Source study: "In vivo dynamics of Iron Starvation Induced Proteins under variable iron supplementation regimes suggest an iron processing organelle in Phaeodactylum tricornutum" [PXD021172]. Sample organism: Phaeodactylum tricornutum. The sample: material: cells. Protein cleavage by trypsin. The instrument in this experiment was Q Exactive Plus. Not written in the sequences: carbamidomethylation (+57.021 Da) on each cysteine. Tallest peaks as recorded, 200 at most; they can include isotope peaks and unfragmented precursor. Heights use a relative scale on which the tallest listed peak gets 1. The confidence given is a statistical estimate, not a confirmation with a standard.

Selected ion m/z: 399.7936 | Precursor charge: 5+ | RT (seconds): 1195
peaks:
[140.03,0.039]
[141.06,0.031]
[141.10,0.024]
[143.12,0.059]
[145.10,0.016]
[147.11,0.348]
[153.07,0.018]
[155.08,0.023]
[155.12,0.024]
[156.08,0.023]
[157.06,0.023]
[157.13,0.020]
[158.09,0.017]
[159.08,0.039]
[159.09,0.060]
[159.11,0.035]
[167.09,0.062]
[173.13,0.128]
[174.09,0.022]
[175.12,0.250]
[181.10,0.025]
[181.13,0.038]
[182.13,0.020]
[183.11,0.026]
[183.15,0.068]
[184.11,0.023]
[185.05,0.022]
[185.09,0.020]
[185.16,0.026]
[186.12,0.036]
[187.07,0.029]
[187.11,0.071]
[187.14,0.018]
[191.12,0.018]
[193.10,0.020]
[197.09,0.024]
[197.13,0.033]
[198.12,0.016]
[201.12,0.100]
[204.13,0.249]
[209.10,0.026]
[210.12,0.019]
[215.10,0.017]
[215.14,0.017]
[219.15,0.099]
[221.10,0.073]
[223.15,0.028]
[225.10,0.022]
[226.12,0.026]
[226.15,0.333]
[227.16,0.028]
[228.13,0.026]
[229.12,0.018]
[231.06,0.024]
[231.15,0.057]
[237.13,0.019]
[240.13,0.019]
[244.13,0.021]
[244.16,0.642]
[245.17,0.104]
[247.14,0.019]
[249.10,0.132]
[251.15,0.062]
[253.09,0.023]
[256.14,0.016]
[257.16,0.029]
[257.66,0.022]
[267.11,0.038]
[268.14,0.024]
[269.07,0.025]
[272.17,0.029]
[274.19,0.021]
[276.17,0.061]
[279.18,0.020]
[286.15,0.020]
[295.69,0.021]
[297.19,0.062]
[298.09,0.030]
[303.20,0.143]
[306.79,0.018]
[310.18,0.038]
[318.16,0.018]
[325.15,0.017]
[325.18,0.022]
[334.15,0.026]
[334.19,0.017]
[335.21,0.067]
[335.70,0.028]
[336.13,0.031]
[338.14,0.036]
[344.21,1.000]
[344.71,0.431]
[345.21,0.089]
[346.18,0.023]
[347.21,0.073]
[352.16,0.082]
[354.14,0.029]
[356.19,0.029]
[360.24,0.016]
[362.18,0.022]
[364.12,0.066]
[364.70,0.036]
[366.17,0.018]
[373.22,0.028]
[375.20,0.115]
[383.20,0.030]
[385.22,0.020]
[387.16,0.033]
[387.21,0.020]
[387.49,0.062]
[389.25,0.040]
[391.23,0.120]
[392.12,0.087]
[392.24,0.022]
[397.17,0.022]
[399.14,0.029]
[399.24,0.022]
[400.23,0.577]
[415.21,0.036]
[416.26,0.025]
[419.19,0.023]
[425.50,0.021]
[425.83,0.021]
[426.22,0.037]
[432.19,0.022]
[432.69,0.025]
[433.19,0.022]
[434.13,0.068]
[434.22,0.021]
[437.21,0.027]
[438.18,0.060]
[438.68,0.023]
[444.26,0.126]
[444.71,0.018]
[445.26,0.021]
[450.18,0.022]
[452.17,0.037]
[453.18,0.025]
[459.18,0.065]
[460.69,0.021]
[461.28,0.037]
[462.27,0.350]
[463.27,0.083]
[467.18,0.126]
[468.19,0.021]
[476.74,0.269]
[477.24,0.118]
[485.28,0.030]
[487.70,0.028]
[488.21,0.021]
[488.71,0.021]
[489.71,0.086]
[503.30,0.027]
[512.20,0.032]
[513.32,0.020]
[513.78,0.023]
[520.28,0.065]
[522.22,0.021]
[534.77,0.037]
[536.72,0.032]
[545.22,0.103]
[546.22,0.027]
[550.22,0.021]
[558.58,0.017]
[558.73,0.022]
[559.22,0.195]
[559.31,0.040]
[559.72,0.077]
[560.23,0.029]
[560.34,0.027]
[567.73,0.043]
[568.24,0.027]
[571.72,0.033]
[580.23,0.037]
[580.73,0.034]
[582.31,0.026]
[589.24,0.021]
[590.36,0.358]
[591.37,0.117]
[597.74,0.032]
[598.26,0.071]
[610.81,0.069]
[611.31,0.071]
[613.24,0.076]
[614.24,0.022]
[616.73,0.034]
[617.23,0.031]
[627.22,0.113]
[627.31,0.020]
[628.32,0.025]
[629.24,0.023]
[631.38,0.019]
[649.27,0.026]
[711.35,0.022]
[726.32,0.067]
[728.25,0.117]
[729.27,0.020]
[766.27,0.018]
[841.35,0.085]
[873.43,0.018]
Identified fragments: 147.11 y1 | 244.16 y2 | 391.23 y3 | 462.27 y4 | 590.36 y5 | 295.69 y5^2 | 344.21 y6^2 | 226.15 y2-H2O | 373.22 y3-H2O | 444.26 y4-H2O | 335.70 y6-NH3^2 | 185.05 b2-NH3 | 174.09 a2 | 297.19 int(PKA) | 336.13 int(SEH-H2O) | 347.21 int(KAF) | 352.16 int(HVD) | 354.14 int(SEH) | 397.17 int(CHV) | 399.14 int(TCH) | 467.18 int(HVDD) | 227.16 y2-H2O 13C | 245.17 y2 13C | 344.71 y6^2 13C | 345.21 y6^2 13C2 | 392.24 y3 13C | 445.26 y4-H2O 13C | 463.27 y4 13C | 468.19 int(HVDD) 13C | 591.37 y5 13C
First choice: NSEHLTCHVDDPKAFPK
How sure: very likely, 90%
Runners-up: none
Formula: C86H131N25O28S | Explained intensity: 38% | Bonds covered: 6 of 16 | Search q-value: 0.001 | Observed mass: 1993.932 Da | Residues whose order the peaks leave open: N1-D11